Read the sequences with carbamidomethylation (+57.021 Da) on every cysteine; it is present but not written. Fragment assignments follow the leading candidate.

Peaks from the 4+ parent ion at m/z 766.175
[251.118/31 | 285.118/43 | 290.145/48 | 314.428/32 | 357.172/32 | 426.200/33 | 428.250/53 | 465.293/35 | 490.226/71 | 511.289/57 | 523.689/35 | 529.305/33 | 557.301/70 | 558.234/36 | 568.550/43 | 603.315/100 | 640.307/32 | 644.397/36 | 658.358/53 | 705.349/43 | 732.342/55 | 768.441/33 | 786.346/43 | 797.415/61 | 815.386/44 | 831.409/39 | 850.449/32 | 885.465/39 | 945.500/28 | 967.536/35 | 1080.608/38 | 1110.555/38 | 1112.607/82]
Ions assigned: 290.145: y2 +DR | 490.226: y4 +AE | 603.315: y5 +L | 732.342: y6 +E | 831.409: y7 +V | 1112.607: y10 +PAI | 357.172: b3 +LDQ | 797.415: b7 | 967.536: b9 +IG | 1080.608: b10 +I
Hits:
1. LDQVNQVIGIDLLSQSLLPAIVELAEDR - 90%
Modifications: none
Intensity explained: 38%
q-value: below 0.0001
Stretches of unproven order: L1-Q3, V4-V7, I8-G9, D11-L18, P19-I21, A25-E26, D27-R28

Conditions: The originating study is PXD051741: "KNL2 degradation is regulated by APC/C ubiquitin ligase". The biological source of the sample is Arabidopsis thaliana. Sample conditions: extract: IgG bead affinity purification, in-gel tryptic digest. The enzyme used for digestion was trypsin. The spectra were recorded on maXis.